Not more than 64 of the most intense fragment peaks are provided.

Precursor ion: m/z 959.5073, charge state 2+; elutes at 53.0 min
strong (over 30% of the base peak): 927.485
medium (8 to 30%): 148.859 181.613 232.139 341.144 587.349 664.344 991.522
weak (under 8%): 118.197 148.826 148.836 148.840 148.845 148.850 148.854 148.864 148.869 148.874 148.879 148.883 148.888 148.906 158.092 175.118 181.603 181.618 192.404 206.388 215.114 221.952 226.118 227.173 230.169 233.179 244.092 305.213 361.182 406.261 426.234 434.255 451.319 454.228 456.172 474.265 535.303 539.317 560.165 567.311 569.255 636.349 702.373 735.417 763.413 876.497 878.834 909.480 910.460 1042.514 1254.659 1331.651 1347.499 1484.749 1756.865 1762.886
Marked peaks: y8 (927.485) | y5 (587.349) | b6 (991.522) | y2 (232.139) | b3 (664.344) | internal-DPQ (341.144) | b1 (434.255) | y1 (175.118) | internal-IDPQ (454.228) | b5 (876.497) | b4 (763.413) | a1 (406.261) | y8-NH3 (910.460) | y4 (474.265) | internal-PQ (226.118) | y6 (702.373) | y1-NH3 (158.092) | b2 (535.303) | whole tag (305.213) | y3 (361.182) | a3 (636.349) | internal-PQDLL (567.311) | internal-DPQD (456.172) | y9 (1042.514) | internal-QD (244.092) | y8-H2O (909.480) | a4 (735.417) | y11 (1254.659) | y13 (1484.749) | b9 (1331.651) | y2-NH3 (215.114) | internal-LL (227.173)
Best match: [+304.2071]-ETEVIDPQDLLEGR - confident, 99%
Molecular formula: C76[13C]7H137N19[15N]2O30; Calculated monoisotopic mass: 1917.0016 Da; Mass error: -0.8 ppm; Matched intensity: 75%; Bonds covered: 12 of 13; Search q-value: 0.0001; From protein: Syndecan-4 (SDC4, P31431); Position in protein: 23-36; Taxon: Homo sapiens; Observed mass: 1917.000 Da; Residues whose order the peaks leave open: P7-Q8

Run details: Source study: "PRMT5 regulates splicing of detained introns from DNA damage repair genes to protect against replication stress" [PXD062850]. The sample was prepared from Homo sapiens. Conditions of this sample: material: Merkel cell carcinoma cells. Proteolysis was carried out with trypsin. The measurements used Orbitrap Eclipse as the mass spectrometer and HCD for fragmentation.